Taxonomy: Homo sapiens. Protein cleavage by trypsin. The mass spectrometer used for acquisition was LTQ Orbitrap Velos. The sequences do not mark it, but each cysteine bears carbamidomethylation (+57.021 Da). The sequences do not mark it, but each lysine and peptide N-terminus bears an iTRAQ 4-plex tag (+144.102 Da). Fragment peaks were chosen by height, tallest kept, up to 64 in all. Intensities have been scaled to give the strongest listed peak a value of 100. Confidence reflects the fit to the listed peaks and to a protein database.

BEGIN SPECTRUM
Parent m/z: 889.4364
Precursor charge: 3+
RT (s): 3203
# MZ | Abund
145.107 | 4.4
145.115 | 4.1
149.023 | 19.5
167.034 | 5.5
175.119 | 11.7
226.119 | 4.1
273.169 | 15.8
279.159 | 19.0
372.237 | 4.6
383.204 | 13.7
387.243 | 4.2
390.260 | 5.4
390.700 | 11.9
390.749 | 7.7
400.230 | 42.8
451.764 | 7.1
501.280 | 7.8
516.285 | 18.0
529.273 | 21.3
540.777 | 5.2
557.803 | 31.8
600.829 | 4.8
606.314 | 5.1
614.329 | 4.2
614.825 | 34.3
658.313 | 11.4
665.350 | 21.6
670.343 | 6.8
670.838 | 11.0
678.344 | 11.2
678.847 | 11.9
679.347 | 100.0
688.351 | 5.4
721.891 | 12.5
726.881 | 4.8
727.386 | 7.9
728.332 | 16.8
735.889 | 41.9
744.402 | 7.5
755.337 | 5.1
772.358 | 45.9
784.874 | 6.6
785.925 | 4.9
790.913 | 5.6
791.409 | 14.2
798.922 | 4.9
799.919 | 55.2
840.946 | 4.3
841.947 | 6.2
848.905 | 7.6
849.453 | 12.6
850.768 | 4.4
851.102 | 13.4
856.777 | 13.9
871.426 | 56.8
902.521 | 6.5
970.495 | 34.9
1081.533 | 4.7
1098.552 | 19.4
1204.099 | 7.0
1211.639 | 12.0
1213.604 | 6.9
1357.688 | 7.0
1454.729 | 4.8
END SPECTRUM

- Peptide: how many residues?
  Its length is 19 residues.

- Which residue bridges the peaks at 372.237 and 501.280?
  For a gap of 129.043, the match is glutamate (E), with residue mass 129.043.

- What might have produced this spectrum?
  QVEKEET[Phospho]NEIQVVNEEPQR
Match probability: 99%

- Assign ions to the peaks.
  intact tag	145.107
y1	175.119
internal PQ	226.119
b1	273.169
b2	372.237
y3-NH3	383.204
b4 2+	387.243
y3	400.230
b5 2+	451.764
b3	501.280
b6 2+	516.285
y4	529.273
y9-H2O 2+	540.777
b7-H3PO4 2+	557.803
b8-H3PO4 2+	614.825
y5	658.313
y11 2+	670.838
b9-H3PO4 2+	679.347
b9 2+	728.332
b10-H3PO4 2+	735.889
y6-NH3	755.337
y6	772.358
b10 2+	784.874
b11-H3PO4 2+	799.919
b11 2+	848.905
b12-H3PO4 2+	849.453
parent-H3PO4 3+	856.777
y7	871.426
b5	902.521
y8	970.495
y9-NH3	1081.533
y9	1098.552
y10	1211.639
b9-H3PO4	1357.688
y12	1454.729

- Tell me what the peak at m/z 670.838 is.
  Assignment for m/z 670.838: y11 2+, i.e. the last 11 residues (EIQVVNEEPQR), charge 2+.